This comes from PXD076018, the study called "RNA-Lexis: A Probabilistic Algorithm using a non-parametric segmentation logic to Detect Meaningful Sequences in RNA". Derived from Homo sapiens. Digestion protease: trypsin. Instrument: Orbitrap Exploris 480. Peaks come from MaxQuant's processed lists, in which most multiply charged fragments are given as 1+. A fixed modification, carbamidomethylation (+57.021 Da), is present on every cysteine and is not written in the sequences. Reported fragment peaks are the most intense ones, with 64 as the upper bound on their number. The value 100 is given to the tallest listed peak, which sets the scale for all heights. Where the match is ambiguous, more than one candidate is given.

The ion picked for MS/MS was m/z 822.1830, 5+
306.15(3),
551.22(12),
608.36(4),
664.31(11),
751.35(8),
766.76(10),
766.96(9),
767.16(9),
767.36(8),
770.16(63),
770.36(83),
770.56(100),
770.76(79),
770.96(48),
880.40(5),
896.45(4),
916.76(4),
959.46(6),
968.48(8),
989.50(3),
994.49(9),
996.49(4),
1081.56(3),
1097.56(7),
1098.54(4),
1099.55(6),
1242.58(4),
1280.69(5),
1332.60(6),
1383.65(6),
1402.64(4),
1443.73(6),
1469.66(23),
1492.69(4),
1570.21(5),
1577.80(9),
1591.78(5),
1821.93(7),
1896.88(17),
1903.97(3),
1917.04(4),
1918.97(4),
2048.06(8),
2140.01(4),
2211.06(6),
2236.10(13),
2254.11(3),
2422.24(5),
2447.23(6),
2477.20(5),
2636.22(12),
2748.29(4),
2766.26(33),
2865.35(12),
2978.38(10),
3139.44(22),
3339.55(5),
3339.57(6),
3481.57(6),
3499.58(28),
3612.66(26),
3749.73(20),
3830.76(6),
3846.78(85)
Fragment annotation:
y4: 551.22
b5: 608.36
y5: 664.31
y31^5: 770.16
y31^5 isotope: 770.36
y31^5 2nd isotope: 770.56
y31^5 3rd isotope: 770.76
b23+++: 968.48
b10: 1242.58
y11: 1332.60
y22++: 1383.65
y12: 1469.66
y25++: 1570.21
y15: 1896.88
y17: 2140.01
b18: 2211.06
y18-NH3: 2236.10
y20: 2477.20
y22-H2O: 2748.29
y22: 2766.26
y23: 2865.35
y25: 3139.44
y27: 3339.55
y28-H2O: 3481.57
y28: 3499.58
y29: 3612.66
y30: 3749.73
y31: 3846.78
Sequences that fit: {"IFPHLCSLCNVECSHLKDWIQHQNTSTHIESCR": "strong"}
Chemical formula: C174H268N54O54S4
Calculated monoisotopic mass: 4105.8768 Da
Matched intensity: 73%
Protein: Zinc finger protein 638 (ZNF638, Q14966)
Residues: 423-455
Measured neutral mass: 4105.879 Da